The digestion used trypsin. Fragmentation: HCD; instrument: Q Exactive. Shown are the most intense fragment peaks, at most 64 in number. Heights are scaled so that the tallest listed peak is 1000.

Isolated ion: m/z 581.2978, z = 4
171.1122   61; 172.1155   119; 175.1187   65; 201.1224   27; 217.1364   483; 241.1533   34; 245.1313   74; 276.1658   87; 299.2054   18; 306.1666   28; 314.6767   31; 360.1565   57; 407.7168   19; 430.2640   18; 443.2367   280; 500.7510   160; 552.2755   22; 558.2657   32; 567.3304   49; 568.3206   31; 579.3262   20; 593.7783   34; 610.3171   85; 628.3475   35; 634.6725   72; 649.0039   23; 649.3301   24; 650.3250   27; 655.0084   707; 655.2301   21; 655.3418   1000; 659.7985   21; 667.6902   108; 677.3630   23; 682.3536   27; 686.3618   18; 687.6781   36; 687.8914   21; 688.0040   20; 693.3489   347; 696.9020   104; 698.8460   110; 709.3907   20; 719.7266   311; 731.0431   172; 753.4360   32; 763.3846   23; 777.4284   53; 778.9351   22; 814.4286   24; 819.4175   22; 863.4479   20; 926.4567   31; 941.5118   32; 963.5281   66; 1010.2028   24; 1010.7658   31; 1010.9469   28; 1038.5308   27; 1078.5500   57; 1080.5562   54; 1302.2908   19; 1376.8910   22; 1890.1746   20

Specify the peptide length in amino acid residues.
20 residues in total.

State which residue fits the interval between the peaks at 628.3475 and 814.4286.
With a residue mass of 186.0793, tryptophan (W) matches the gap of 186.0811.

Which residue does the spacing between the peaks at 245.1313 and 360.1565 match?
It works out to 115.0252, which fits aspartate (D) (residue mass 115.0269).

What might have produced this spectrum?
* MIDPARLEPLADDAWPARER: 99%

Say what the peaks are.
y1 = 175.1187; a2 = 217.1364; b2 = 245.1313; y5-NH3++ = 306.1666; y5++ = 314.6767; b3 = 360.1565; y6++ = 407.7168; y7++ = 443.2367; y8++ = 500.7510; y9++ = 558.2657; y10++ = 593.7783; y5 = 628.3475; y11++ = 650.3250; y17+++ = 655.0084; y17+++ iso1 = 655.3418; y18+++ = 693.3489; y12++ = 698.8460; y19+++ = 731.0431; y6 = 814.4286

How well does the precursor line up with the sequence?
The theoretical value, m/z 581.2969, yields a relative error of +1.5 ppm.